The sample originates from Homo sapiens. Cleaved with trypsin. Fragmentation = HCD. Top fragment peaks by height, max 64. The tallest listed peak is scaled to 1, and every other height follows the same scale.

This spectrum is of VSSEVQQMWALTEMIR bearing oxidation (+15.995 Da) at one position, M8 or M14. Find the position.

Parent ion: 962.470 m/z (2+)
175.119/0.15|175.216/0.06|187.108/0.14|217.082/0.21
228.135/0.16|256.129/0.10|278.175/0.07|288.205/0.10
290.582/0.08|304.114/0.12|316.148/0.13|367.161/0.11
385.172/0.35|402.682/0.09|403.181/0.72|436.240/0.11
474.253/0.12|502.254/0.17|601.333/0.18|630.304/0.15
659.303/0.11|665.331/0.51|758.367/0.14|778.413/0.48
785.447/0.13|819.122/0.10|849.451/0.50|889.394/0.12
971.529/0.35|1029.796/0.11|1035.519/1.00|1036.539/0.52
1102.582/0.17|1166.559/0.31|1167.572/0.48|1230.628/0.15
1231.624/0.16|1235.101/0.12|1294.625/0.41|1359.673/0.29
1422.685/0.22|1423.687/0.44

On the basis of y5+ at 665.331, y7+ at 849.451 and y8+ at 1035.519, the site that fits is M14, not M8. Modified at M14: VSSEVQQMWALTEM[+15.9949]IR.

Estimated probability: 99%
Peak assignments: 1035.519 -> y8+ | 403.181 -> b4+ | 665.331 -> y5+ | 849.451 -> y7+ | 778.413 -> y6+ | 1294.625 -> y10+ | 971.529 -> y8-CH4SO+ | 385.172 -> b4-H2O+ | 1166.559 -> y9+ | 1422.685 -> y11+ | 217.082 -> int(SE) | 601.333 -> y5-CH4SO+ | 502.254 -> b5+ | 228.135 -> int(VQ) | 1231.624 -> y10-CH4SO+ iso1 | 1230.628 -> y10-CH4SO+ | 175.119 -> y1+ | 630.304 -> b6+ | 758.367 -> b7+ | 187.108 -> b2+ | 785.447 -> y7-CH4SO+ | 316.148 -> int(SEV) | 304.114 -> int(SSE) | 889.394 -> b8+ | 474.253 -> a5+ | 256.129 -> b3-H2O+ | 288.205 -> y2+